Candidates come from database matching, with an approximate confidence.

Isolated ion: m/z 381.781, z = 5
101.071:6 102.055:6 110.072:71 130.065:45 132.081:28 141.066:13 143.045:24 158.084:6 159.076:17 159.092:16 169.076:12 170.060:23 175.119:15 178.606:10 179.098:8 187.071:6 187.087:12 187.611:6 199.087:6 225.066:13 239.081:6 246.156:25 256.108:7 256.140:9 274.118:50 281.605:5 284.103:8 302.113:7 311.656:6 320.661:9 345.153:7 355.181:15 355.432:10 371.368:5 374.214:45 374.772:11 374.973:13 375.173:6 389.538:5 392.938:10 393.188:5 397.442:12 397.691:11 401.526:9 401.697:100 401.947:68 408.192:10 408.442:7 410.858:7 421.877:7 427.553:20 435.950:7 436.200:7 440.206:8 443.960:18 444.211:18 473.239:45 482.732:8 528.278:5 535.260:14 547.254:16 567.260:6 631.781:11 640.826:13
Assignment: DWGEHNQRLEEHQAR 99%
Protein's organism: Homo sapiens; Order taken from the database: D1-W2, G3-E4, Q7-E10
Ion assignments:
- 101.071: immonium Q
- 102.055: immonium E
- 110.072: immonium H
- 159.092: immonium W
- 175.119: y1
- 179.098: y3-17^2+
- 187.611: y3^2+
- 246.156: y2
- 256.140: y4^2+
- 274.118: a2
- 284.103: b2-18
- 302.113: b2
- 311.656: y5-18^2+
- 320.661: y5^2+
- 374.214: y3
- 389.538: y9^3+
- 427.553: y10^3+
- 473.239: y11^3+
- 528.278: internal-RLEE
- 535.260: y13^3+
- 640.826: y10^2+

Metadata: Material from Homo sapiens was analysed. Proteolysis was carried out with trypsin. The experiment used HCD for fragmentation.